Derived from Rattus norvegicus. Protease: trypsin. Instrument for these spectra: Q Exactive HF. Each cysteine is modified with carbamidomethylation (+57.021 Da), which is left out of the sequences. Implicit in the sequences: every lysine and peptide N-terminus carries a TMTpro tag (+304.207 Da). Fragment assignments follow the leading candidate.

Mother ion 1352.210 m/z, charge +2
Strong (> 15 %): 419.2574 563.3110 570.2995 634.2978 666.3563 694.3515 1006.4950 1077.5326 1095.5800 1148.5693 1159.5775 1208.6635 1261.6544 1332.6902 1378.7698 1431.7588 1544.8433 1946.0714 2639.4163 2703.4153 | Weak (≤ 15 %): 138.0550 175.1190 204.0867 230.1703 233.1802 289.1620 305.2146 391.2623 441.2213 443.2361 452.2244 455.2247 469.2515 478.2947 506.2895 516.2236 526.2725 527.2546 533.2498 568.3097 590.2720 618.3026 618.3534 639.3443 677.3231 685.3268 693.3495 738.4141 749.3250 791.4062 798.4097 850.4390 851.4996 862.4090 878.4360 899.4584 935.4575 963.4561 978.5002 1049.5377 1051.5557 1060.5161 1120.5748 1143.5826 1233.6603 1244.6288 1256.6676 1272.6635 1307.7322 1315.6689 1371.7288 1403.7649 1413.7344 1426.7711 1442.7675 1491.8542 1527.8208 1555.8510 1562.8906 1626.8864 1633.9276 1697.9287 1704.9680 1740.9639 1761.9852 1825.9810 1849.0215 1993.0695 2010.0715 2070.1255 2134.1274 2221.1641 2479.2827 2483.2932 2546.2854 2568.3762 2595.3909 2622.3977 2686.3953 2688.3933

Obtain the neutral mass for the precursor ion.
Computed: 2702.405 Da. Method: (m/z − 1.00728) × 2.

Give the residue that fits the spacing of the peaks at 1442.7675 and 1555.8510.
Measured gap 113.0835 versus residue mass 113.0841: a match to leucine or isoleucine (L/I).

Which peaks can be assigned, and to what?
175.1190 y1 +R
289.1620 y2 +N
533.2498 y4 +PM[Oxidation]
634.2978 y5 +T
749.3250 y6 +D
862.4090 y7 +L
963.4561 y8 +T
1159.5775 y10 +PV
1272.6635 y11 +L
1371.7288 y12 +V
1442.7675 y13 +A
1555.8510 y14 +I
1626.8864 y15 +A
1697.9287 y16 +A
1825.9810 y18 +GA
2010.0715 y20 +PS
419.2574 b1 +N
506.2895 b2 +S
563.3110 b3 +G
694.3515 b4 +M
791.4062 b5 +P
878.4360 b6 +S
935.4575 b7 +G
1006.4950 b8 +A
1077.5326 b9 +A
1148.5693 b10 +A
1261.6544 b11 +I
1332.6902 b12 +A
1431.7588 b13 +V
1544.8433 b14 +L
1740.9639 b16 +PV
2070.1255 b19 +TLD
469.2515 y4-CH4SO
516.2236 y4-NH3
570.2995 y5-CH4SO
685.3268 y6-CH4SO
798.4097 y7-CH4SO
899.4584 y8-CH4SO
1095.5800 y10-CH4SO
1208.6635 y11-CH4SO
1307.7322 y12-CH4SO
1378.7698 y13-CH4SO
1491.8542 y14-CH4SO
1562.8906 y15-CH4SO
1633.9276 y16-CH4SO
1704.9680 y17-CH4SO
1761.9852 y18-CH4SO
1849.0215 y19-CH4SO
1946.0714 y20-CH4SO
2134.1274 y22-CH4SO
2221.1641 y23-CH4SO
677.3231 b4-NH3
1244.6288 b11-NH3
1315.6689 b12-NH3
1527.8208 b14-NH3
391.2623 a1
478.2947 a2
666.3563 a4
850.4390 a6
978.5002 a8
1049.5377 a9
1120.5748 a10
1233.6603 a11
1403.7649 a13
2703.4153 p
455.2247 int(PSGAAA)
305.2146 intact tag

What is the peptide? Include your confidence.
NSGMPSGAAAIAVLPVTLDTPM[Oxidation]NR
Reliability: confident